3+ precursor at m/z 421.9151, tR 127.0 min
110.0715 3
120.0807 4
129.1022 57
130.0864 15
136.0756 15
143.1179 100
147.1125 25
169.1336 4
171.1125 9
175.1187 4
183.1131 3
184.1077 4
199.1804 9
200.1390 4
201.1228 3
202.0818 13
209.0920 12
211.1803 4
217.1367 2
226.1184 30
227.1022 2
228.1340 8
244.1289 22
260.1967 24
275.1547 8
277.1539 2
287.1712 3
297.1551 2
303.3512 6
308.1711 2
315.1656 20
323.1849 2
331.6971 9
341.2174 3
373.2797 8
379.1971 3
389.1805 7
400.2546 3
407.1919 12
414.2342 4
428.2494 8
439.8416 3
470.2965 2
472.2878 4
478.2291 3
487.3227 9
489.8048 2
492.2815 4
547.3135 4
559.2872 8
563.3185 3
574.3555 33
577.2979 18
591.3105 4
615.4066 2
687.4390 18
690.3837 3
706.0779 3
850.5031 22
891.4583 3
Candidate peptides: {"GLDKYLSNIIK": "low", "GLDKYLSNLIK": "low"}
I/L variants: identical fragment masses.
Fragment ions for the leading candidate: y1 147.1125; y2 260.1967; y3 373.2797; y4 487.3227; y5 574.3555; y6 687.4390; y7 850.5031; y8++ 489.8048; y9++ 547.3135; b2 171.1125; b4 414.2342; b5 577.2979; b6 690.3837; b8 891.4583; y1-H2O 129.1022; y1-NH3 130.0864; y4-NH3 470.2965; b5-H2O 559.2872; a2 143.1179; LS-H2O internal 183.1131; NI-CO internal 200.1390; LS internal 201.1228; SN internal 202.0818; NI internal 228.1340; DK internal 244.1289; YL internal 277.1539; LSN-H2O internal 297.1551; LSN internal 315.1656; NII internal 341.2174; DKY internal 407.1919; LSNI internal 428.2494; YLSN internal 478.2291; KYLS internal 492.2815; imm Y 136.0756

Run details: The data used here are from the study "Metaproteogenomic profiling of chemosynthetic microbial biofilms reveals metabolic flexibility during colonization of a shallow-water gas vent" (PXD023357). The protease here was trypsin.